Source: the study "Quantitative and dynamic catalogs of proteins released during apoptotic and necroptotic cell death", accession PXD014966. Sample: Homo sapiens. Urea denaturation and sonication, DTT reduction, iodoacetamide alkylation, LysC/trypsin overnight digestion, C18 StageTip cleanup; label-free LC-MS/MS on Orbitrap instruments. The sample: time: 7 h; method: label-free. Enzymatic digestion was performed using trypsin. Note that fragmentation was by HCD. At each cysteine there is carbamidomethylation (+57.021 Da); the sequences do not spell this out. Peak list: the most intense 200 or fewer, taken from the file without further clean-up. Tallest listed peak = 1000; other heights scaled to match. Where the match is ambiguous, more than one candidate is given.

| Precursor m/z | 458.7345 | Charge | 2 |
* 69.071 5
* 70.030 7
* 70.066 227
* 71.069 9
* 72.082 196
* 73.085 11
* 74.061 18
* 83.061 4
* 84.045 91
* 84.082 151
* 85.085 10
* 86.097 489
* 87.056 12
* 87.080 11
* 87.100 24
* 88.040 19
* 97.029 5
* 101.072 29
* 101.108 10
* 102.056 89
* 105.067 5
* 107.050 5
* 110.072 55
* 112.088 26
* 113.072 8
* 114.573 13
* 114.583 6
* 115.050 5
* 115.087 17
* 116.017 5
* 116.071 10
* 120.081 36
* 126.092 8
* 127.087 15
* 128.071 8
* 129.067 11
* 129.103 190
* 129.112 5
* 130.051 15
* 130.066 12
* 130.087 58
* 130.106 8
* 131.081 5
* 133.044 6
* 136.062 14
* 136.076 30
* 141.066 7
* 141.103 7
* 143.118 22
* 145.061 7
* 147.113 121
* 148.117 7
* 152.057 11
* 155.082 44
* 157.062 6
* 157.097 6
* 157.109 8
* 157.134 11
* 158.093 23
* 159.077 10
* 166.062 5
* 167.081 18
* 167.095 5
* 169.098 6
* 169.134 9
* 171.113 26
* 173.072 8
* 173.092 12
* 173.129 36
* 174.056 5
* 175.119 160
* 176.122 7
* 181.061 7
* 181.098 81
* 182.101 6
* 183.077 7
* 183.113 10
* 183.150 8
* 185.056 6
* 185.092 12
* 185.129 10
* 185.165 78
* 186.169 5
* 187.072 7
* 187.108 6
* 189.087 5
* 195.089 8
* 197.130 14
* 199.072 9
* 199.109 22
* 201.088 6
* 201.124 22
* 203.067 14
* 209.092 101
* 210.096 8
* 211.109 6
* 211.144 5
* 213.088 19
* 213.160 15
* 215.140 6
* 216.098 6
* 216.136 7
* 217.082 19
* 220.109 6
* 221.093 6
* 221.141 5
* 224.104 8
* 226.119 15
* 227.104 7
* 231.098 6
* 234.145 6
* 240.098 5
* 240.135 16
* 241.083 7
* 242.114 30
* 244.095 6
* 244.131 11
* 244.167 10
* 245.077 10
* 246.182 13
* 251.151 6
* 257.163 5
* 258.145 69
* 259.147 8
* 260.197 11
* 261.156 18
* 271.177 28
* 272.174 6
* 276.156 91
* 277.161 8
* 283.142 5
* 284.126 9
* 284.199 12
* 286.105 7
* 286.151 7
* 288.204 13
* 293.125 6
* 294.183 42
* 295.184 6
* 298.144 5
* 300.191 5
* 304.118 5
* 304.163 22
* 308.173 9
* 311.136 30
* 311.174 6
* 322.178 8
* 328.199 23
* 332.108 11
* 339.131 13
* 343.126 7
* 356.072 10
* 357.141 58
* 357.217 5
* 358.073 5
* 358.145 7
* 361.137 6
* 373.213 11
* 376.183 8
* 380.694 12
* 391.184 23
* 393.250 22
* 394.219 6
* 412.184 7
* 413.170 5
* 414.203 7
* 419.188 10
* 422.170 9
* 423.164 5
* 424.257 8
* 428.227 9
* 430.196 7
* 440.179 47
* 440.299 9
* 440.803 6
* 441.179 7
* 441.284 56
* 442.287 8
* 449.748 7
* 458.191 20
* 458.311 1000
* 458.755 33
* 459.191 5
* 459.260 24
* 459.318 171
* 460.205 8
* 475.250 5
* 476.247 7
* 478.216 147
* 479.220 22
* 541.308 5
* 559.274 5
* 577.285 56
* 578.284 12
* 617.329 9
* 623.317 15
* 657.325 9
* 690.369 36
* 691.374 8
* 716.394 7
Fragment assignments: 70.066 (immonium P); 71.069 (immonium P isotope); 72.082 (immonium V); 73.085 (immonium V isotope); 84.045 (immonium E-18); 84.082 (immonium K-17); 85.085 (immonium K-17 isotope); 86.097 (immonium L/I); 87.100 (immonium L/I isotope); 88.040 (immonium D); 101.108 (immonium K); 102.056 (a1); 129.103 (y1-18); 130.087 (y1-17); 147.113 (y1); 148.117 (y1 isotope); 169.098 (VS-18 internal); 183.150 (PL-28 internal); 185.056 (SD-18 internal); 185.165 (LV-28 internal); 186.169 (LV-28 internal isotope); 187.108 (VS internal); 199.109 (a2); 203.067 (SD internal); 209.092 (b2-18); 210.096 (b2-18 isotope); 211.144 (PL internal); 213.160 (LV internal); 217.082 (DE-28 internal); 227.104 (b2); 231.098 (y4-17^2+); 245.077 (DE internal); 258.145 (y2-18); 259.147 (y2-18 isotope); 276.156 (y2); 277.161 (y2 isotope); 300.191 (LVS internal); 322.178 (b3-18); 332.108 (SDE internal); 391.184 (y3); 394.219 (y7^2+); 460.205 (y4-18); 478.216 (y4); 479.220 (y4 isotope); 559.274 (y5-18); 577.285 (y5); 578.284 (y5 isotope); 690.369 (y6); 691.374 (y6 isotope)
Putative peptide: EPLVSDEK, probability 0.99
Formula: C39H65N9O16; Cleavages seen: 7 of 7; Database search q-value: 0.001; From protein: Dual specificity protein kinase TTK (TTK, P33981); Position in protein: 337-344; Observed mass: 915.454 Da; Stretches of unproven order: none